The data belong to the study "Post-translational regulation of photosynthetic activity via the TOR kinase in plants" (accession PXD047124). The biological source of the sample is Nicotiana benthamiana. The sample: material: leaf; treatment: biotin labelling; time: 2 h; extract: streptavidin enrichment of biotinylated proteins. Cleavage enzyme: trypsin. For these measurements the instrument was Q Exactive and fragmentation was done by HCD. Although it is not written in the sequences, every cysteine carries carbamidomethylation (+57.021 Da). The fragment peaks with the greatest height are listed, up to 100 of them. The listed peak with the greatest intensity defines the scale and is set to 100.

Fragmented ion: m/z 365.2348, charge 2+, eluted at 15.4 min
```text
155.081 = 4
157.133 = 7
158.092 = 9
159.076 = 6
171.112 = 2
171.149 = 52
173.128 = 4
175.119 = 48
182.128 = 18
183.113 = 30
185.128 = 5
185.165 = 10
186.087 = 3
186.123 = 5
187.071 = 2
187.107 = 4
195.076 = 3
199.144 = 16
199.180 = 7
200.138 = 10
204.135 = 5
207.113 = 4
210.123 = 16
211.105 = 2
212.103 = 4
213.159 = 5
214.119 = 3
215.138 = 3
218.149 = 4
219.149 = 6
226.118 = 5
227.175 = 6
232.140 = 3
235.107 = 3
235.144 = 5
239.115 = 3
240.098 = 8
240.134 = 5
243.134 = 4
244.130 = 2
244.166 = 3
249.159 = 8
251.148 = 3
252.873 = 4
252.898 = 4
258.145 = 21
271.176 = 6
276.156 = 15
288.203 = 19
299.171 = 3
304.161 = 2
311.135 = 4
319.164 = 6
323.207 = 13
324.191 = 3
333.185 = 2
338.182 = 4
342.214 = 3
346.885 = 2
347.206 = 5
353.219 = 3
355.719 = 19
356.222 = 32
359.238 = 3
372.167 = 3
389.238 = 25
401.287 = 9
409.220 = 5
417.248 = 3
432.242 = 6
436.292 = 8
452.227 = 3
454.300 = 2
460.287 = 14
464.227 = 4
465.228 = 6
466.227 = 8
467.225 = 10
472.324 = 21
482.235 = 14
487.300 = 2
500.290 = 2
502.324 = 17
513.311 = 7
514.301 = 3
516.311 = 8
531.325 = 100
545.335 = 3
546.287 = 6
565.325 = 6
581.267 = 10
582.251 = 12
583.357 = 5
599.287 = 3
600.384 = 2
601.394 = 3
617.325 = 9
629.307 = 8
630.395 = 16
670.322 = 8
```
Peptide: VVATALR [0.99]
PTMs: none | Calculated mass: 728.4545 Da | Precursor mass error: +0.8 ppm | Matched intensity: 34% | Cleavages seen: 6 of 6 | Residues whose order the peaks leave open: none
Fragment ions: {"y1-NH3": 158.092, "a2": 171.149, "y1": 175.119, "b2": 199.144, "internal-ATA-H2O": 226.118, "internal-ATA": 244.130, "y2-NH3": 271.176, "y2": 288.203, "y3-NH3": 342.214, "b4-H2O": 353.219, "y3": 359.238, "y4": 460.287, "y5-H2O": 513.311, "y5-NH3": 514.301, "y5": 531.325, "y6": 630.395}